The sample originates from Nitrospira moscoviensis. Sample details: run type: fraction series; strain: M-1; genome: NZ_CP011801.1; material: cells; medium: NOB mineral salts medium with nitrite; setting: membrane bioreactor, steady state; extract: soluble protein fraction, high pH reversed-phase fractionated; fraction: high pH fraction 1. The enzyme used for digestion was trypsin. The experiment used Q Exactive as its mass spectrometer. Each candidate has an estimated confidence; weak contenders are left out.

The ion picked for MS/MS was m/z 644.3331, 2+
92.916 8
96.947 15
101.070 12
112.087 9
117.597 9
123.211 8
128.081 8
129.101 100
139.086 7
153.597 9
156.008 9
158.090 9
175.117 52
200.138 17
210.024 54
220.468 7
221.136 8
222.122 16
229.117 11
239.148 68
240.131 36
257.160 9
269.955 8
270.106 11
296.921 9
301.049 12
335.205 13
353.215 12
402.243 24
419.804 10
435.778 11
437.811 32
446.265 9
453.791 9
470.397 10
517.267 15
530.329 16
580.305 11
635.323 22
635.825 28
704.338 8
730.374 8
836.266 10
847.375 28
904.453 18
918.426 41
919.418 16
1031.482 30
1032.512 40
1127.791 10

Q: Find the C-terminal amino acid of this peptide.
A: Arginine, symbol R.

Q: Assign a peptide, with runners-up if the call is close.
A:
#1 QKLASQDDLNR (confidence 99%)

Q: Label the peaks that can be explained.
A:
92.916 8 unknown
96.947 15 unknown
101.070 12 a_1
112.087 9 imm(R-NH3)
117.597 9 unknown
123.211 8 unknown
128.081 8 unknown
129.101 100 unknown
139.086 7 unknown
153.597 9 unknown
156.008 9 unknown
158.090 9 y_1-NH3
175.117 52 y_1
200.138 17 unknown
210.024 54 unknown
220.468 7 unknown
221.136 8 unknown
222.122 16 unknown
229.117 11 unknown
239.148 68 b_2-H2O
240.131 36 b_2-NH3
257.160 9 b_2
269.955 8 unknown
270.106 11 unknown
296.921 9 unknown
301.049 12 unknown
335.205 13 unknown
353.215 12 b_3-NH3
402.243 24 y_3
419.804 10 unknown
435.778 11 unknown
437.811 32 unknown
446.265 9 unknown
453.791 9 unknown
470.397 10 unknown
517.267 15 y_4
530.329 16 unknown
580.305 11 y_10++
635.323 22 precursor-H2O++
635.825 28 precursor-NH3++
704.338 8 unknown
730.374 8 unknown
836.266 10 unknown
847.375 28 y_7
904.453 18 unknown
918.426 41 y_8
919.418 16 unknown
1031.482 30 unknown
1032.512 40 unknown
1127.791 10 unknown

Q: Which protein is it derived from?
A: Putative Cell division protein ZapB (NITMOv2_4173, A0A0K2GHV9), residues 39 to 49.

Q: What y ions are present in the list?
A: y1, y3, y4, y7, y8 and y10.

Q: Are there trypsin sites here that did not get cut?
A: 1: after K2.